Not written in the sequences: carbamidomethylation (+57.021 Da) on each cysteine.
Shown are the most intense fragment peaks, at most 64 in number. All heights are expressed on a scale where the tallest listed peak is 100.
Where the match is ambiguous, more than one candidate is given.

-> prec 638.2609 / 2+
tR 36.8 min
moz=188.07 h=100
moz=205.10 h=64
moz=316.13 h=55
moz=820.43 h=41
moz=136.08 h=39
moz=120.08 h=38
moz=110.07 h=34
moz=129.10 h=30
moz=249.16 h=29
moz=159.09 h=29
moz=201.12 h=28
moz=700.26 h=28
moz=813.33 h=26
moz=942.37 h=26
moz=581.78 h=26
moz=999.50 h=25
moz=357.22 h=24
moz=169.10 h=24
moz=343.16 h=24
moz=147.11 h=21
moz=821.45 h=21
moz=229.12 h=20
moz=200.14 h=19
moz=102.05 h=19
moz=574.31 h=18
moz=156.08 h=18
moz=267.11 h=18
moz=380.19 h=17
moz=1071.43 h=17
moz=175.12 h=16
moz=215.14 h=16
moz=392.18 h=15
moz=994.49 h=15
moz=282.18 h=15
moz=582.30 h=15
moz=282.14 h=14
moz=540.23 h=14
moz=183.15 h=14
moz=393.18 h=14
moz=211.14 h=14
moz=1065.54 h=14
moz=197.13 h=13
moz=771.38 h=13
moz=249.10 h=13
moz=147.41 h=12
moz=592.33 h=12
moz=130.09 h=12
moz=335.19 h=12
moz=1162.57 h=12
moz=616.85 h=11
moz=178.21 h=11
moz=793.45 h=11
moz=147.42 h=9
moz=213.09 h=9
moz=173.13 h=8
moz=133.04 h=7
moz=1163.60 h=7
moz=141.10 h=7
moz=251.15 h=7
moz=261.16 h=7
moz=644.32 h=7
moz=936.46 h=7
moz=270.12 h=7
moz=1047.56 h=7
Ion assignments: a1 102.05, H immonium 110.07, C(cam) immonium 133.04, W immonium 159.09, y1 205.10, b2-H2O 249.10, b2 267.11, y2-H2O 316.13, b3 380.19, b4 540.23, b5 700.26, b6 813.33, b7 942.37, b8 1071.43
Interpretation: EHICCLEEW [confident, 99%]
Mods: only the fixed ones
Matched intensity: 29%
Bond coverage: 7 of 8
Measured neutral mass: 1274.507 Da
Residues the ladder does not order: E1-H2

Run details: Conditions of this sample: run type: standard; material: synthetic tryptic peptide pool. These are HCD spectra acquired on Orbitrap Fusion ETD. Material: synthetic peptides.